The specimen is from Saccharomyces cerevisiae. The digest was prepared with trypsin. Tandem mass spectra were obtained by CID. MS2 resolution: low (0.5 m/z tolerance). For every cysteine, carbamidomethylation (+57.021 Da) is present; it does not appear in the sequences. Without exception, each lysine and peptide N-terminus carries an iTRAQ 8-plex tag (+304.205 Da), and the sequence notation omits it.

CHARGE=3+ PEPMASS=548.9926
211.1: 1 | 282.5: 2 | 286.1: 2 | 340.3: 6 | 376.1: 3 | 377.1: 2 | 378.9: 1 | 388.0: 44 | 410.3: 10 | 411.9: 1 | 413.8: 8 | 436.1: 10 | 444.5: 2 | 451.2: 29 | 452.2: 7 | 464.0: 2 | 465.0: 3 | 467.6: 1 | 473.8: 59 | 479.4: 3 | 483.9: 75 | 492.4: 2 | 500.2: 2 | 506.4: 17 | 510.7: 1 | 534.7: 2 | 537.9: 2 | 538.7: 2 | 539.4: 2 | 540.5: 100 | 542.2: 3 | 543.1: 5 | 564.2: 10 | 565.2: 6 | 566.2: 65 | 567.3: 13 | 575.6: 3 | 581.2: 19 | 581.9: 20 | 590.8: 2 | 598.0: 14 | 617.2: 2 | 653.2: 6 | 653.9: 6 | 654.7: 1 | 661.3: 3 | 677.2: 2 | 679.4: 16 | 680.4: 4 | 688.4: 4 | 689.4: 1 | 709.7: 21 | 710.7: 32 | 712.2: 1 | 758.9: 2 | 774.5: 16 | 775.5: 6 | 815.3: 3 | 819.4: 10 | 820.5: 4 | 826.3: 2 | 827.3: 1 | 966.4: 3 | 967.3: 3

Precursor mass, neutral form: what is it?
Subtract 1.00728 from the m/z and multiply the result by 3: 1643.956 Da.

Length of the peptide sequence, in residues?
It has 9 residues.

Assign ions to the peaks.
451.2 y1; 566.2 y2; 679.4 y3; 340.3 y3++; 413.8 y4++; 479.4 y5++; 617.2 b3; 688.4 b4; 819.4 b5; 410.3 b5++; 966.4 b6; 483.9 b6++; 540.5 b7++; 661.3 y3-H2O; 598.0 b8++ or y8-H2O++; 543.1 p-H2O+++; 452.2 y1 isotope; 567.3 y2 isotope; 680.4 y3 isotope; 689.4 b4 isotope; 820.5 b5 isotope

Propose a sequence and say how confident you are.
QLAAMFIDK, probability 99%

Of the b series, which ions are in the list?
b3, b4, b5, b6 and b7.

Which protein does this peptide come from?
Heat shock protein homolog SSE1 (SSE1, P32589), residues 117 to 125.

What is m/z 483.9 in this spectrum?
m/z 483.9 is b6++: the first 6 residues (QLAAMF), charge 2+.

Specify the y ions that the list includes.
y1, y2, y3, y4 and y5.